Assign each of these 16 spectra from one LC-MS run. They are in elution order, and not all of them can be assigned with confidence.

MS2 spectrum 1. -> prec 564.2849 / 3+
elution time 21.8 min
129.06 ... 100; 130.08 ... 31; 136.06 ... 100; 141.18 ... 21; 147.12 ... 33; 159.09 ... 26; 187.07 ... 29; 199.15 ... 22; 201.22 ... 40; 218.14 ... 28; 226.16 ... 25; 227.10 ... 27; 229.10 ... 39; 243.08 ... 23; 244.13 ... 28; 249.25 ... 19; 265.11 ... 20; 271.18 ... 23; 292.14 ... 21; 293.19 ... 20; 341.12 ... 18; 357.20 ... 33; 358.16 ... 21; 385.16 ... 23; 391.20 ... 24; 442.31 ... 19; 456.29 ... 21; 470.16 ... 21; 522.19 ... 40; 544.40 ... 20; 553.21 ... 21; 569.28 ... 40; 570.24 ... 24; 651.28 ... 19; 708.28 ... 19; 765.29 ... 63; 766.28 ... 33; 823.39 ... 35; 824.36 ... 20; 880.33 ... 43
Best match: LKDLVNQDGGENW[+3.9949]AK (fairly high)
Peak labels: 147.12 [y1+]; 218.14 [y2+]; 522.19 [y4+]; 651.28 [y5+]; 708.28 [y6+]; 765.29 [y7+]; 880.33 [y8+]; 357.20 [b3+]; 470.16 [b4+]; 569.28 [b5+]; 129.06 [y1-H2O+]; 391.20 [y3-NH3+]; 442.31 [a4+]; 766.28 [y7+ iso1]

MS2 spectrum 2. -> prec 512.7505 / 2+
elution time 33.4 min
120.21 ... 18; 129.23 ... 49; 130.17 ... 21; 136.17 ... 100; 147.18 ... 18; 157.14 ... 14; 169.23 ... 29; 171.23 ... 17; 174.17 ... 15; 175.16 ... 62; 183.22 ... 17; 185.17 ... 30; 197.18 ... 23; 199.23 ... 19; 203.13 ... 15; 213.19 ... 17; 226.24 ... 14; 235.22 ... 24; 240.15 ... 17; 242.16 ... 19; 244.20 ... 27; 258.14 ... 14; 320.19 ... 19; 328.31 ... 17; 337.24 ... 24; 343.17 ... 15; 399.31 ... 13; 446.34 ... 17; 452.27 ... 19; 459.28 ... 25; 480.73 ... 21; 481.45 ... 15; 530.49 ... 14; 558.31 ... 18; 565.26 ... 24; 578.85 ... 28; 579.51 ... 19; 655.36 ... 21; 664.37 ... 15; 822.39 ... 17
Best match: DSGTVLDW[+3.9949]K (fairly high)
Peak labels: 147.18 [y1+]; 337.24 [y2+]; 452.27 [y3+]; 565.26 [y4+]; 664.37 [y5+]; 822.39 [y7+]; 203.13 [b2+]; 129.23 [y1-H2O+]; 320.19 [y2-NH3+]; 185.17 [b2-H2O+]; 242.16 [b3-H2O+]; 343.17 [b4-H2O+]; 175.16 [a2+]

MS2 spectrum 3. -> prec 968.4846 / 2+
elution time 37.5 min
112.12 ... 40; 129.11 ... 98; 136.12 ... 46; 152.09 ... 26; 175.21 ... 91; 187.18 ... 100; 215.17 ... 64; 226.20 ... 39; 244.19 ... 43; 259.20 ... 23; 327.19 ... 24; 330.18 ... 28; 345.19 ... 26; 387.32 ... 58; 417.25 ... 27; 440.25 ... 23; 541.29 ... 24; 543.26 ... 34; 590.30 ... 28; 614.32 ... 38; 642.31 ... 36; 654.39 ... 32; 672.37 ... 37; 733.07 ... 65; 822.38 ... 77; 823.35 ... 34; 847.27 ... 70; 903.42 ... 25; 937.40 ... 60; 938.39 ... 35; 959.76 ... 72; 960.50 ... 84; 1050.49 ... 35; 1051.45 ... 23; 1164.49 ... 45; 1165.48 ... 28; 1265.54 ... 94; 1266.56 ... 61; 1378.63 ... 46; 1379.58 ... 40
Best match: QDIDRW[+3.9949]QSTSVNDVLR (very low)
Peak labels: 175.21 [y1+]; 387.32 [y3+]; 903.42 [y8+]; 733.07 [y12++]; 847.27 [y14++]; 244.19 [b2+]; 226.20 [b2-H2O+]; 959.76 [p-H2O++]

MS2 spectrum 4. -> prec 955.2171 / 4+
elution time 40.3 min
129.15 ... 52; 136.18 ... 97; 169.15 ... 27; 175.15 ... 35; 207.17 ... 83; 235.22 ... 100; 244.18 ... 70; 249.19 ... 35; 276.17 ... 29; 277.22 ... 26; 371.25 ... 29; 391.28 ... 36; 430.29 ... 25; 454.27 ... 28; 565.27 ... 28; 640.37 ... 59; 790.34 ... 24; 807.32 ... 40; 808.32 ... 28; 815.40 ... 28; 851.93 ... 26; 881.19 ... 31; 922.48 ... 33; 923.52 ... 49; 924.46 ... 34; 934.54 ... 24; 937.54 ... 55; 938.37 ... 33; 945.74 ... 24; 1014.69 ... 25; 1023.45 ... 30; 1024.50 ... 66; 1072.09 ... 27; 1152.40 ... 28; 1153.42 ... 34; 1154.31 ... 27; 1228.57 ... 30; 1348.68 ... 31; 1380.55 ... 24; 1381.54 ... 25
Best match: AYVGVDPVKEPIPVRPTAHYTM[+15.9949]GGIETDQNC[+57.0215]ETR at M+1 (medium)
Peak labels: 175.15 [y1+]; 276.17 [y2+]; 565.27 [y4+]; 807.32 [y6+]; 922.48 [y7+]; 1023.45 [y8+]; 1152.40 [y9+]; 1380.55 [y24++]; 235.22 [b2+]; 391.28 [b4+]; 945.74 [b18++]; 790.34 [y6-NH3+]; 207.17 [a2+]; 136.18 [imm Y]

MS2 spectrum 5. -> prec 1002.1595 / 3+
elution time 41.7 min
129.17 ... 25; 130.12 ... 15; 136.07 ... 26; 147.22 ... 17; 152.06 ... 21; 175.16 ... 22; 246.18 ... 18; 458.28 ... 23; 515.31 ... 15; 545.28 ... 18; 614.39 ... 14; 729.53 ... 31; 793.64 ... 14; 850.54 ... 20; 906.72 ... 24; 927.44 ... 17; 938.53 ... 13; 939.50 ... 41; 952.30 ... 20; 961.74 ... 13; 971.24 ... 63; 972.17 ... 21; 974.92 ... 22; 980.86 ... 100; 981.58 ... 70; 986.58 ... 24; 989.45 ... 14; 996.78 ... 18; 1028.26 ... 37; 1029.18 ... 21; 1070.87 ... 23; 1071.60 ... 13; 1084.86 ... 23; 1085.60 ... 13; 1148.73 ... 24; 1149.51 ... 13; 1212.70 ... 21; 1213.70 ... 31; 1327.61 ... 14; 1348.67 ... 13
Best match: RAVIESENSAERDQ[+0.9840]LLENLQEGM[+15.9949]EVK (low); else RAVIESENSAERDQLLENLQEGM[+15.9949]EVK at M+1 (very low); else RAVIESENSAERDQLLEN[+0.9840]LQEGM[+15.9949]EVK (very low); else RAVIESEN[+0.9840]SAERDQLLENLQEGM[+15.9949]EVK (very low)
Peak labels, assuming the first: 147.22 [y1+]; 246.18 [y2+]; 974.92 [y16++]; 986.58 [b9+]; 729.53 [b13++]; 850.54 [b15++]; 971.24 [b17++]; 1028.26 [b18++]; 1084.86 [b19++]; 1213.70 [b21++]; 129.17 [a1+ or y1-H2O+]

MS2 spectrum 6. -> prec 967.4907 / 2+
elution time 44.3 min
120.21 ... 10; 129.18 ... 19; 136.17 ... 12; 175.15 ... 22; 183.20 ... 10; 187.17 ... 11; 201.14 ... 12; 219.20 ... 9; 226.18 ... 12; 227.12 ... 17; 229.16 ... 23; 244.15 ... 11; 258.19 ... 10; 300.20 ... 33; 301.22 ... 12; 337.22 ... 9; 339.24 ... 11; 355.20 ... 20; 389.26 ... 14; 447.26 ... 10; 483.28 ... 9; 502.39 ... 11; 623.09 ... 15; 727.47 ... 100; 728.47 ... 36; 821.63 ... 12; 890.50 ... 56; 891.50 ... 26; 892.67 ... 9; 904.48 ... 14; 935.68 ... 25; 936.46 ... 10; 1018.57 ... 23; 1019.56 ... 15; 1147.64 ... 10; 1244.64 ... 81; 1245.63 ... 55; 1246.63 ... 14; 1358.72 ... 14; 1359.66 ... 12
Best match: LDAM[+15.9949]ENPEKYPQLTIR (high)
Peak labels: 175.15 [y1+]; 389.26 [y3+]; 502.39 [y4+]; 727.47 [y6+]; 890.50 [y7+]; 1018.57 [y8+]; 1147.64 [y9+]; 1244.64 [y10+]; 623.09 [y10++]; 1358.72 [y11+]; 229.16 [b2+]; 300.20 [b3+]; 447.26 [b4+]; 201.14 [a2+]; 136.17 [imm Y]; 728.47 [y6+ iso1]; 891.50 [y7+ iso1]; 1019.56 [y8+ iso1]; 1245.63 [y10+ iso1]; 1359.66 [y11+ iso1]

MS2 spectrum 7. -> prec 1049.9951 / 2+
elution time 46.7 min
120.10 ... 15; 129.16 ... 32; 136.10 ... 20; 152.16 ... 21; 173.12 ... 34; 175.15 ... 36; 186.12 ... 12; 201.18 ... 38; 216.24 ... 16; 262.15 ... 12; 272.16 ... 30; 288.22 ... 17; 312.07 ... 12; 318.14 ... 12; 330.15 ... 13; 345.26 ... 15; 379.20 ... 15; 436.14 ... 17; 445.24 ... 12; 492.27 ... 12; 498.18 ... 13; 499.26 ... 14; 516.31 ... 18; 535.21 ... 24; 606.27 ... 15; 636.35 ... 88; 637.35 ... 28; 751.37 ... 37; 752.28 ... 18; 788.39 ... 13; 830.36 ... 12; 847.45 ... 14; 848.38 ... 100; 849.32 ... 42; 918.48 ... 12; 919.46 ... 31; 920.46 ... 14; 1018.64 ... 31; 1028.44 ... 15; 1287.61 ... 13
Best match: TVAFNTNGEM[+15.9949]VAPN[+0.9840]GSIGFR (fairly high)
Peak labels: 175.15 [y1+]; 379.20 [y3+]; 492.27 [y4+]; 636.35 [y6+]; 751.37 [y7+]; 848.38 [y8+]; 919.46 [y9+]; 1018.64 [y10+]; 201.18 [b2+]; 272.16 [b3+]; 830.36 [y8-H2O+]; 516.31 [b5-NH3+]; 788.39 [b8-NH3+]; 173.12 [a2+]; 606.27 [a6+]; 120.10 [imm F]; 637.35 [y6+ iso1]; 752.28 [y7+ iso1]; 849.32 [y8+ iso1]; 920.46 [y9+ iso1]

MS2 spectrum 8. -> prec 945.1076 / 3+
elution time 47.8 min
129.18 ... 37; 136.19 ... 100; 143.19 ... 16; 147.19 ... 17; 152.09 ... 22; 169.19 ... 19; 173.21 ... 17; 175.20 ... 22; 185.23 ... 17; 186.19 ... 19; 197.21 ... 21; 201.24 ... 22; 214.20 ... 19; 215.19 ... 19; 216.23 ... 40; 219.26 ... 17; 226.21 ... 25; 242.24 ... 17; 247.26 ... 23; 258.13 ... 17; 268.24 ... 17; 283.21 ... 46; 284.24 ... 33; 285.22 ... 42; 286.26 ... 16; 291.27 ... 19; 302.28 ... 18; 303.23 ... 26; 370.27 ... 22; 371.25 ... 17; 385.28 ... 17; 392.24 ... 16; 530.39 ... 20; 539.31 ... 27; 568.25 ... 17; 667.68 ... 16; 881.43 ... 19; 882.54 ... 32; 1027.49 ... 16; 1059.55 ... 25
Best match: SQSITLSPQGSENSLYAGHW[+3.9949]M[+15.9949]FTSGK (very low)
Peak labels: 147.19 [y1+]; 291.27 [y3+]; 392.24 [y4+]; 539.31 [y5+]; 216.23 [b2+]; 303.23 [b3+]; 882.54 [b17++]; 129.18 [y1-H2O+]; 186.19 [y2-H2O+]; 285.22 [b3-H2O+]; 136.19 [imm Y]

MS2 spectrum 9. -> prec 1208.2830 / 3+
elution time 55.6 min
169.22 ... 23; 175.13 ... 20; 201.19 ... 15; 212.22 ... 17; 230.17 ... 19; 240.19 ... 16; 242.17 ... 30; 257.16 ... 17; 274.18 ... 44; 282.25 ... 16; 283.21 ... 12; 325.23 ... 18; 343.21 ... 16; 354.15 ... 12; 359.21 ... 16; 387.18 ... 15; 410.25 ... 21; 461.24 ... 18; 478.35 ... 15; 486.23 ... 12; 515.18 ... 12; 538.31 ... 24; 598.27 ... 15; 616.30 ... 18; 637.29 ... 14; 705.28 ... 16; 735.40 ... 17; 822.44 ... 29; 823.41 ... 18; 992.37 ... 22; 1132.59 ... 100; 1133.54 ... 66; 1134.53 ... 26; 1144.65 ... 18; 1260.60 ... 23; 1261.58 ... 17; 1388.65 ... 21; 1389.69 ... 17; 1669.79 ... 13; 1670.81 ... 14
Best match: SADIQTPAPAANTSISATQQPAIQQPNVSGTVW[+3.9949]IR (low)
Peak labels: 175.13 [y1+]; 478.35 [y3+]; 735.40 [y6+]; 822.44 [y7+]; 1132.59 [y10+]; 1260.60 [y11+]; 1388.65 [y12+]; 1669.79 [y15+]; 274.18 [b3+]; 387.18 [b4+]; 515.18 [b5+]; 616.30 [b6+]; 598.27 [b6-H2O+]; 359.21 [a4+]; 461.24 [y3-NH3+ or y8++]; 823.41 [y7+ iso1]; 1133.54 [y10+ iso1]; 1261.58 [y11+ iso1]; 1389.69 [y12+ iso1]; 1670.81 [y15+ iso1]

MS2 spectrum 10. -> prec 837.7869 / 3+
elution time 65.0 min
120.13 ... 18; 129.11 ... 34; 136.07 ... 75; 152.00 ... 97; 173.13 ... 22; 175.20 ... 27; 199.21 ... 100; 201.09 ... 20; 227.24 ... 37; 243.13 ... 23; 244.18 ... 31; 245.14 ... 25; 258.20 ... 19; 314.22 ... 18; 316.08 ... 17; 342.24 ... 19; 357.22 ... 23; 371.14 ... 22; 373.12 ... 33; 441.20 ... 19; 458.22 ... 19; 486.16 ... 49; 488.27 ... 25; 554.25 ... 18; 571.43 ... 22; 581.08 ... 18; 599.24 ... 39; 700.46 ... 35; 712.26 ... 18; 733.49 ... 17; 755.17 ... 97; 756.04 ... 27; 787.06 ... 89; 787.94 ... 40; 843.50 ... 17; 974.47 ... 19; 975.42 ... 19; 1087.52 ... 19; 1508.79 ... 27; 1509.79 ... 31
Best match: IIDGAELLIPM[+15.9949]AGLINKEDELAR at M+1 (very low)
Peak labels: 175.20 [y1+]; 488.27 [y4+]; 974.47 [y8+]; 1087.52 [y9+]; 787.06 [y14++]; 227.24 [b2+]; 342.24 [b3+]; 599.24 [b6+]; 199.21 [a2+]; 314.22 [a3+]; 571.43 [a6+]; 712.26 [b7+ or b14++]; 843.50 [y15++ or y7-NH3+]

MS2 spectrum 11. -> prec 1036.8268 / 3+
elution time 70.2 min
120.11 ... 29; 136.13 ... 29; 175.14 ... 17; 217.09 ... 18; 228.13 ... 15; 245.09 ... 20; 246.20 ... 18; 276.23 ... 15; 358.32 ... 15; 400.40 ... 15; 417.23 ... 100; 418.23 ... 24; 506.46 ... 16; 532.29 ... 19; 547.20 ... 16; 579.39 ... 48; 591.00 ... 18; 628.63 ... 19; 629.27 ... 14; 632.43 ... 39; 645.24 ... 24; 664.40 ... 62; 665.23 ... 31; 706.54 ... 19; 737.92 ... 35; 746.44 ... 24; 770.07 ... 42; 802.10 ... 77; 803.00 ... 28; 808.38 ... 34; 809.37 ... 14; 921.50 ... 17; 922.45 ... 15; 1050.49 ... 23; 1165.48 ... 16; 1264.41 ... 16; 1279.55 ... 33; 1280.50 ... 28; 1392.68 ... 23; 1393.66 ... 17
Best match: FPLHEM[+15.9949]RDDVAFQIIN[+0.9840]DELYLDGNAR (low); else FPLHEM[+15.9949]RDDVAFQ[+0.9840]IINDELYLDGNAR (very low); else FPLHEM[+15.9949]RDDVAFQIINDELYLDGNAR at M+1 (very low)
Peak labels, assuming the first: 175.14 [y1+]; 417.23 [y4+]; 532.29 [y5+]; 645.24 [y6+]; 808.38 [y7+]; 921.50 [y8+]; 1050.49 [y9+]; 1165.48 [y10+]; 1393.66 [y12+]; 245.09 [b2+]; 358.32 [b3+]; 579.39 [b9++]; 628.63 [b10++]; 664.40 [b11++]; 737.92 [b12++]; 802.10 [b13++]; 228.13 [y2-H2O+]; 217.09 [a2+]; 120.11 [imm F]; 136.13 [imm Y]; 418.23 [y4+ iso1]; 809.37 [y7+ iso1]

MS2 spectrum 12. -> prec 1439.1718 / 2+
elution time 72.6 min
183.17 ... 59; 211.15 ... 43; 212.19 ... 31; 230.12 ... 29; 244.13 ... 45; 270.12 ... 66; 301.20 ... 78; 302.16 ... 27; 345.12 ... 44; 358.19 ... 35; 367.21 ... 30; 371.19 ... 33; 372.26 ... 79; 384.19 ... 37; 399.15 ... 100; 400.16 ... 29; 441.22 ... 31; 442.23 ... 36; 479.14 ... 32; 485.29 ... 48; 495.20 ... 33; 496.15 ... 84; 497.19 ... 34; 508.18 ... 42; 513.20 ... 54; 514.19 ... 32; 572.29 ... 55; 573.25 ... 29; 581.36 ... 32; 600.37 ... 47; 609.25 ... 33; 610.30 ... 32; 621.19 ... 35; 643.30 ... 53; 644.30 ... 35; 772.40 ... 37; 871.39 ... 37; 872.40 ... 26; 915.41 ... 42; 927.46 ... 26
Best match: NPGDEPIFTSTLELDM[+15.9949]N[+0.9840]DVEASLAGPK (low); else NPGDEPIFTSTLELDM[+15.9949]NDVEASLAGPK at M+1 (very low)
Deamidation and a 13C precursor both add about 1 Da.
Peak labels, assuming the first: 244.13 [y2+]; 301.20 [y3+]; 372.26 [y4+]; 485.29 [y5+]; 572.29 [y6+]; 643.30 [y7+]; 772.40 [y8+]; 871.39 [y9+]; 384.19 [b4+]; 513.20 [b5+]; 495.20 [b5-H2O+]; 496.15 [b5-NH3+]; 497.19 [b5-NH3+ iso1]; 872.40 [y9+ iso1]

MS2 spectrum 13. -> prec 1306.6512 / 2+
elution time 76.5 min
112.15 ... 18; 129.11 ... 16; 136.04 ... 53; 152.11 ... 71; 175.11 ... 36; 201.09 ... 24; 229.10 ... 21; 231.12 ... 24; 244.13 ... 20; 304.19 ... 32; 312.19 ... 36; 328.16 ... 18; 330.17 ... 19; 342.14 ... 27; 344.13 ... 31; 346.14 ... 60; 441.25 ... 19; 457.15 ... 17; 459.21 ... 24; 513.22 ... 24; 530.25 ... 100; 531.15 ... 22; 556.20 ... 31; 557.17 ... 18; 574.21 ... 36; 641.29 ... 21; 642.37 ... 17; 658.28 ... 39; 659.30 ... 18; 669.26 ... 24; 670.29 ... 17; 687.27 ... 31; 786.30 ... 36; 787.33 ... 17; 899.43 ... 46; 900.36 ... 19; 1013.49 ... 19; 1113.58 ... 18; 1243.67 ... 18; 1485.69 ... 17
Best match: TEDIDLINVIN[+0.9840]EETLLQQPEER (very low); else TEDIDLIN[+0.9840]VINEETLLQQPEER (very low); else TEDIDLINVINEETLLQQPEER at M+1 (very low)
Peak labels, assuming the first: 175.11 [y1+]; 304.19 [y2+]; 530.25 [y4+]; 658.28 [y5+]; 786.30 [y6+]; 899.43 [y7+]; 1113.58 [y9+]; 231.12 [b2+]; 346.14 [b3+]; 459.21 [b4+]; 574.21 [b5+]; 687.27 [b6+]; 1013.49 [b9+]; 513.22 [y4-NH3+]; 641.29 [y5-NH3+]; 328.16 [b3-H2O+]; 441.25 [b4-H2O+]; 556.20 [b5-H2O+]; 669.26 [b6-H2O+]; 531.15 [y4+ iso1]; 787.33 [y6+ iso1]; 900.36 [y7+ iso1]

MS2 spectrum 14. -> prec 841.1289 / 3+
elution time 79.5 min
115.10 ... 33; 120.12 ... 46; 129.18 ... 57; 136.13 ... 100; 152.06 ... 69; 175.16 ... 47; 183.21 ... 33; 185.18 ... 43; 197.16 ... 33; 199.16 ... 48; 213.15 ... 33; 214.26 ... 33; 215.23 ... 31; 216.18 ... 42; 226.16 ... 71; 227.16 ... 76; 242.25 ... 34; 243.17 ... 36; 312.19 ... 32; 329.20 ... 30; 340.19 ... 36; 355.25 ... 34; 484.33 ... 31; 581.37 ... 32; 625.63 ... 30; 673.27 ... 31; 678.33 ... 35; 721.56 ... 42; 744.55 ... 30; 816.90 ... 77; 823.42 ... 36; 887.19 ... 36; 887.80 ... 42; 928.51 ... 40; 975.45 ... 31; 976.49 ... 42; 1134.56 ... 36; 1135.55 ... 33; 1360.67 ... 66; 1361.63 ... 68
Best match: QLIELPELPQPESAGQLW[+3.9949]LTVR (very low)
Peak labels: 175.16 [y1+]; 678.33 [y5+]; 976.49 [y8+]; 1134.56 [y10+]; 1360.67 [y12+]; 242.25 [b2+]; 355.25 [b3+]; 484.33 [b4+]; 823.42 [b7+]; 1135.55 [y10+ iso1]; 1361.63 [y12+ iso1]

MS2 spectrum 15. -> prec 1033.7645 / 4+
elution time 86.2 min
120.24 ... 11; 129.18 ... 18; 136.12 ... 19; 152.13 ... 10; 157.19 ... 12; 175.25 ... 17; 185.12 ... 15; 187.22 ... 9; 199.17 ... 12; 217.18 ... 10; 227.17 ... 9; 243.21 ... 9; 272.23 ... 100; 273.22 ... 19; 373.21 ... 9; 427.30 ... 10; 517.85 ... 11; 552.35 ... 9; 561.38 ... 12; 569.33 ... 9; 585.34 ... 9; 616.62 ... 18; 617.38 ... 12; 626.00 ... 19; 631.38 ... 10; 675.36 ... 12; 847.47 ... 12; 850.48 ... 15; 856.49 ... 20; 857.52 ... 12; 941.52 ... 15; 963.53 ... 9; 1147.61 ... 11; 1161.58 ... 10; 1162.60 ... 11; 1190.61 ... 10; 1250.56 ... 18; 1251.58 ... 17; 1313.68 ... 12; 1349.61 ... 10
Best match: AIAELAHAEQSEVVASAYGDQDLSFGPEYIIPKPFDPR at M+1 (fairly high)
Peak labels: 175.25 [y1+]; 272.23 [y2+]; 631.38 [y5+]; 856.49 [y7+]; 185.12 [b2+]; 569.33 [b6+]; 517.85 [b10++]; 561.38 [b11++]; 1250.56 [b12+]; 626.00 [b12++]; 1349.61 [b13+]; 675.36 [b13++]; 157.19 [a2+]; 552.35 [b6-NH3+ or b11-H2O++]; 120.24 [imm F]; 136.12 [imm Y]; 857.52 [y7+ iso1]; 1251.58 [b12+ iso1]

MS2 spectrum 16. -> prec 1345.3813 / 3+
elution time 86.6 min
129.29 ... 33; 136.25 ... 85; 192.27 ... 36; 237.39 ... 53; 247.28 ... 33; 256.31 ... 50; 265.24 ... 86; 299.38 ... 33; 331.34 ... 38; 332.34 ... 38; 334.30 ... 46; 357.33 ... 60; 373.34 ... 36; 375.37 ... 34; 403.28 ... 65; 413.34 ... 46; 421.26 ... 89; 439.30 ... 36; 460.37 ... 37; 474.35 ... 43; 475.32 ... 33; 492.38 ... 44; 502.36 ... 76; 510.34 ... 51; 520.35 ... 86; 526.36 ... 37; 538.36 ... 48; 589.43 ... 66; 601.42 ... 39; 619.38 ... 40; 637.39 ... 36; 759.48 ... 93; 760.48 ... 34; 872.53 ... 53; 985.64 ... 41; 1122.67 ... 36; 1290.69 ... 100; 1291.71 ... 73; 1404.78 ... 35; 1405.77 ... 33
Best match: YTSSVVIDESVIQGIKDAASFAPLHNPAHLIGIEEALK at M+1 (medium); else YTSSVVIDESVIQGIKDAASFAPLHN[+0.9840]PAHLIGIEEALK (very low); else YTSSVVIDESVIQ[+0.9840]GIKDAASFAPLHNPAHLIGIEEALK (very low)
Peak labels, assuming the first: 331.34 [y3+]; 460.37 [y4+]; 589.43 [y5+]; 759.48 [y7+]; 872.53 [y8+]; 985.64 [y9+]; 1122.67 [y10+]; 1404.78 [y13+]; 265.24 [b2+]; 439.30 [b4+]; 538.36 [b5+]; 637.39 [b6+]; 421.26 [b4-H2O+]; 520.35 [b5-H2O+]; 619.38 [b6-H2O+]; 136.25 [imm Y]; 760.48 [y7+ iso1]; 1405.77 [y13+ iso1]

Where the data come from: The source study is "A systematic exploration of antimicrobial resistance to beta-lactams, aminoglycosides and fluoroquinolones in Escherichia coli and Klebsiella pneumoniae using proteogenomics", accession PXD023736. This sample is of Escherichia coli origin. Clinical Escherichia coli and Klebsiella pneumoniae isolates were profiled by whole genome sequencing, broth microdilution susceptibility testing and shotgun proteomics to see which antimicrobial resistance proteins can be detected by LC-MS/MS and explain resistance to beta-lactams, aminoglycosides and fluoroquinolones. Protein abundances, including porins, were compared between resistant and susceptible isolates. Overnight Mueller-Hinton II broth cultures pelleted; lysis in deoxycholate buffer with heat and sonication, reduction, alkylation, acetone precipitation, trypsin digestion; nano-LC C18 90-min gradient, Orbitrap Fusion Lumos DDA, HCD with ion trap MS/MS. Sample details: material: cell pellet; medium: Mueller-Hinton II broth; time: overnight culture. Protease for the digest: trypsin. The instrument was Orbitrap Fusion Lumos, and the fragmentation method was HCD. The fragment scans are low resolution (about ±0.5 m/z).